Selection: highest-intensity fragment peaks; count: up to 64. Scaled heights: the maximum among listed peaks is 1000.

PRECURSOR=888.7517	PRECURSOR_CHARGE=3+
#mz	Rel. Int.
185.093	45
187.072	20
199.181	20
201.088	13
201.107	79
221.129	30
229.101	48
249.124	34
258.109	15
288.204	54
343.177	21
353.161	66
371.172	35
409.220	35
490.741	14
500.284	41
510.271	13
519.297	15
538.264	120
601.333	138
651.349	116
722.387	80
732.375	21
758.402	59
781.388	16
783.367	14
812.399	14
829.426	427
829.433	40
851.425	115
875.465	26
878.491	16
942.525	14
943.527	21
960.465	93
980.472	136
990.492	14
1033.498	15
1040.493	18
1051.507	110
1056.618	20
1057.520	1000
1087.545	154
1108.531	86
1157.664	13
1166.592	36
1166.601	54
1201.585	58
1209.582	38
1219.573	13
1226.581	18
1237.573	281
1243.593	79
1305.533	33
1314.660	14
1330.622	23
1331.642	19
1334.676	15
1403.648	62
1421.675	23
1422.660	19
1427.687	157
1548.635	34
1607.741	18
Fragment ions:
mz,ion
288.204,y2 +LR
601.333,y5 +PSE
732.375,y6 +M
829.426,y7 +P
960.465,y8 +M
1057.520,y9 +P
1243.593,y10 +W
1330.622,y11 +S
1427.687,y12 +P
409.220,b4
538.264,b5 +E
651.349,b6 +I
722.387,b7 +A
851.425,b8 +E
980.472,b9 +E
490.741,b9^2
1051.507,b10 +A
1108.531,b11 +G
1237.573,b12 +E
1421.675,b14 +PS
1607.741,b15 +W
812.399,y7-NH3
1040.493,y9-NH3
1226.581,y10-NH3
1033.498,b10-H2O
1219.573,b12-H2O
1403.648,b14-H2O
510.271,a5
1209.582,a12
185.093,internal-PS
187.072,internal-GE
201.088,internal-AE
201.107,internal-PM-CO
229.101,internal-PM
258.109,internal-EAG
353.161,internal-PSW-H2O
371.172,internal-PSW
Best match: ASLHEIAEEAGEPSWPMPMPSELR
Conf.: confident
Bonds covered: 17 of 23 | Residues the ladder does not order: A1-H4, P20-E22, L23-R24

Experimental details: The origin of the sample is Streptomyces rimosus subsp. rimosus. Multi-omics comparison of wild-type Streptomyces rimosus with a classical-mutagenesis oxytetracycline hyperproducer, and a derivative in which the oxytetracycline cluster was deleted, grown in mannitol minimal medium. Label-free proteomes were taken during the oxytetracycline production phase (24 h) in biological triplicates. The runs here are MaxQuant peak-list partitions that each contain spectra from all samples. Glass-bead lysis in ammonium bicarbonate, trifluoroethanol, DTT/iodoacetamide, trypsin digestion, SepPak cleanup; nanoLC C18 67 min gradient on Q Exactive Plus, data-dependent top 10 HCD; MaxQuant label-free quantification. Digest: trypsin. Peaks come from MaxQuant's processed lists, in which most multiply charged fragments are given as 1+.